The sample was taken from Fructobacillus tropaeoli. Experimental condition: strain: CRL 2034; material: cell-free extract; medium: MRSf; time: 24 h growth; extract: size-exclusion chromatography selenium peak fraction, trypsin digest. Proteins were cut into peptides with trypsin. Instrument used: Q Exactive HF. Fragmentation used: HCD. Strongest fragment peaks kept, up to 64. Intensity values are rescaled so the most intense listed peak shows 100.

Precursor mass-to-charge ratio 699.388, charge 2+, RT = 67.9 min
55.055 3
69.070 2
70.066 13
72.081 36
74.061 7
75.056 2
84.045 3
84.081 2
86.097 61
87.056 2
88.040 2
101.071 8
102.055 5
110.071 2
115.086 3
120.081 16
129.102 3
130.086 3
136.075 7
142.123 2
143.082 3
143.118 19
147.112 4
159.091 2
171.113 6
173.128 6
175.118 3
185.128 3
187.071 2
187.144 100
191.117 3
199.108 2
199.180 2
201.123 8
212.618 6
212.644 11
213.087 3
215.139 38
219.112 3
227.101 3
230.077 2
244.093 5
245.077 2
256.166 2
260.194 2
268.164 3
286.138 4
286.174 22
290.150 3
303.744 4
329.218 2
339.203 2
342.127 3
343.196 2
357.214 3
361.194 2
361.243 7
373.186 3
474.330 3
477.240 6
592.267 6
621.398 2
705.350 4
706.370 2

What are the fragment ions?
147.11	y1 +K
260.19	y2 +I
361.24	y3 +T
474.33	y4 +L
621.40	y5 +F
215.14	b2 +TI
286.17	b3 +A
357.21	b4 +A
129.10	y1-H2O
130.09	y1-NH3
268.16	b3-H2O
339.20	b4-H2O
74.06	a1
187.14	a2
329.22	a4
115.09	int AA-CO
143.08	int AA
185.13	int IA
191.12	int AF-CO
219.11	int AF
256.17	int IAA
290.15	int AAF
84.08	immonium K-NH3
86.10	immonium L/I
88.04	immonium D
120.08	immonium F

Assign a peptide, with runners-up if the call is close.
#1 TIAAFASDFLTIK (confident)

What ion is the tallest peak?
You are looking at a2 at m/z 187.144, which corresponds to the first 2 residues (TI), charge 1+, minus CO.

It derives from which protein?
N-acetyldiaminopimelate deacetylase (R53137_KAKDMLNK_00164, A0ABM9MMJ2), residues 35 to 47 (shared; other genes: 1).

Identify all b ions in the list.
b2, b3 and b4.